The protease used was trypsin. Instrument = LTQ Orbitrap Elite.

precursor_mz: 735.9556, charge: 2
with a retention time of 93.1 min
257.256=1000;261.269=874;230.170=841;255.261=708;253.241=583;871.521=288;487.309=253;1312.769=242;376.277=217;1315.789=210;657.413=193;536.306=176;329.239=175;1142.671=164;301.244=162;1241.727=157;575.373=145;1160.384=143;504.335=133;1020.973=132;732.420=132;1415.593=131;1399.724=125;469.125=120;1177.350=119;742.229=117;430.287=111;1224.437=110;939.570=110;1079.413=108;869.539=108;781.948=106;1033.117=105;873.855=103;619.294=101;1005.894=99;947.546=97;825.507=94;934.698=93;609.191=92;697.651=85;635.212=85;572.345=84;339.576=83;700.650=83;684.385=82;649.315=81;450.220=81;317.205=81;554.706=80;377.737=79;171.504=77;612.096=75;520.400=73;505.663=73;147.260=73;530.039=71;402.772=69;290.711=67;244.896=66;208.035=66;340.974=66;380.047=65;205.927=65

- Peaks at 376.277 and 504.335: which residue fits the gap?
  Delta = 128.058; match: glutamine (Q) (residue mass 128.059).

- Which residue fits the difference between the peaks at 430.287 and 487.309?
  Spacing 57.022 -> glycine (G), residue mass 57.021.

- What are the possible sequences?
  [TMT6plex]-VTGIGPAAAQK[TMT6plex]
Confidence: high, 99%

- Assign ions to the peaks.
  230.17	whole tag
301.24	a1
329.24	b1
376.28	y1
430.29	b2
487.31	b3
504.34	y2
575.37	y3
657.41	b5
825.51	b7
871.52	y7
1142.67	y10

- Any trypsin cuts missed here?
  No site was missed.

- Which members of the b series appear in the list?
  b1, b2, b3, b5 and b7.

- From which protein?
  DNA polymerase (MGAL_10B049559, A0A8B6EXQ4), residues 104 to 114; the same sequence is also encoded elsewhere (other genes: 1).